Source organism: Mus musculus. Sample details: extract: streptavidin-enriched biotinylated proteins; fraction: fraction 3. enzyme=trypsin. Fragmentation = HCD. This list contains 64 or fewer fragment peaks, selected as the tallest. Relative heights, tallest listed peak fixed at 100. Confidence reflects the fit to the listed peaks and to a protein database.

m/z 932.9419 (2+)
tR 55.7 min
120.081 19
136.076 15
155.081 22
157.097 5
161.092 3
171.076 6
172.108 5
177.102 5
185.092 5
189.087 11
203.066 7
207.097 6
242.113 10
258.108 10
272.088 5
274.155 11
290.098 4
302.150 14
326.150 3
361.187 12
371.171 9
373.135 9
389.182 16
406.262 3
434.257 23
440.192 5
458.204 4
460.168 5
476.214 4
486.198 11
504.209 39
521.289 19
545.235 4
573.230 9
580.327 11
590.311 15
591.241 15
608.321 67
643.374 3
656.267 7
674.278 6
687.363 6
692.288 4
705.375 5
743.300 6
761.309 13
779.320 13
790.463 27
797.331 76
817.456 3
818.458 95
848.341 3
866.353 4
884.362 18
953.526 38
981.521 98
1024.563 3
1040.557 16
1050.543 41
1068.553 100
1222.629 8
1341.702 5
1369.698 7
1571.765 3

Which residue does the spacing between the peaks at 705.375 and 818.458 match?
The gap is 113.083, which matches leucine or isoleucine (L/I), residue mass 113.084.

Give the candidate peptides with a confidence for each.
[TMTpro]-ESSPLYSPGFSDSTS 99%

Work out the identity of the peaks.
1068.553	b7
981.521	b6
818.458	b5
797.331	y8
608.321	b3
1050.543	b7-H2O
504.209	internal PGFSD
953.526	a6
790.463	a5
434.257	b1
155.081	internal PG
521.289	b2
120.081	immonium F
884.362	y9
389.182	internal SPGF
1040.557	a7
591.241	internal PGFSDS
590.311	b3-H2O
136.076	immonium Y
302.150	internal PGF
779.320	y8-H2O
580.327	a3
189.087	y2-H2O
242.113	internal SPG
1222.629	b9
1369.698	b10
203.066	internal SD
687.363	b4-H2O
207.097	y2
185.092	internal SP
1341.702	a10
272.088	internal SDS-H2O
705.375	b4
157.097	internal SP-CO
290.098	internal SDS
866.353	y9-H2O
406.262	a1
1571.765	b12